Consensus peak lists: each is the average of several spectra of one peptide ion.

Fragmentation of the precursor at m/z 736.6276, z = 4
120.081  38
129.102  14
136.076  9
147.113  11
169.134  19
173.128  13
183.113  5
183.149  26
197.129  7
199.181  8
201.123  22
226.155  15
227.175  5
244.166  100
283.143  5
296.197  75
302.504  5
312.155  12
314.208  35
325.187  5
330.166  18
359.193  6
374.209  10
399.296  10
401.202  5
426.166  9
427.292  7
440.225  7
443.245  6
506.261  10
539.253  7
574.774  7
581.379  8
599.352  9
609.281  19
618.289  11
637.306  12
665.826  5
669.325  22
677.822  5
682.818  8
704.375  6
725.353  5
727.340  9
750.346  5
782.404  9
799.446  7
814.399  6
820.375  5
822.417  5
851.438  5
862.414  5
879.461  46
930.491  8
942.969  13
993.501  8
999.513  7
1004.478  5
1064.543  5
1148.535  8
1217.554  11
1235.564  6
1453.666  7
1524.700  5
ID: LSILPVDQGVEHSAGASFAANPLYFDPK, high
PTMs: none
Molecular formula: C135H203N33O41
Calculated monoisotopic mass: 2942.4814 Da
Matched intensity: 67%
Cleavages seen: 12 of 27
Source protein: Fructose-bisphosphate aldolase class 1 (fbaB, P0A991)
Residues: 68-95
Species: Escherichia coli
Residues whose order the peaks leave open: L1-S2, P5-A19
Assignments:
120.081  38 <imm F>
129.102  14 <y1-H2O>
136.076  9 <imm Y>
147.113  11 <y1>
169.134  19 <internal PV-CO>
173.128  13 <a2>
183.113  5 <b2-H2O>
183.149  26 <?>
197.129  7 <internal PV>
199.181  8 <internal IL-CO>
201.123  22 <b2>
226.155  15 <y2-H2O>
227.175  5 <internal IL>
244.166  100 <y2>
283.143  5 <internal ANP>
296.197  75 <b3-H2O>
302.504  5 <?>
312.155  12 <internal PVD>
314.208  35 <b3>
325.187  5 <internal NPL>
330.166  18 <?>
359.193  6 <y3>
374.209  10 <internal PLY>
399.296  10 <a4>
401.202  5 <?>
426.166  9 <internal YFD>
427.292  7 <b4>
440.225  7 <?>
443.245  6 <?>
506.261  10 <y4>
539.253  7 <internal LYFD>
574.774  7 <?>
581.379  8 <?>
599.352  9 <?>
609.281  19 <?>
618.289  11 <?>
637.306  12 <?>
665.826  5 <?>
669.325  22 <y5>
677.822  5 <?>
682.818  8 <?>
704.375  6 <?>
725.353  5 <?>
727.340  9 <?>
750.346  5 <?>
782.404  9 <y6>
799.446  7 <?>
814.399  6 <?>
820.375  5 <?>
822.417  5 <b17-H2O^2>
851.438  5 <?>
862.414  5 <?>
879.461  46 <y7>
930.491  8 <?>
942.969  13 <?>
993.501  8 <y8>
999.513  7 <?>
1004.478  5 <?>
1064.543  5 <y9>
1148.535  8 <?>
1217.554  11 <?>
1235.564  6 <?>
1453.666  7 <?>
1524.700  5 <?>

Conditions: Taxon: Escherichia coli. Spectra were acquired by HCD fragmentation.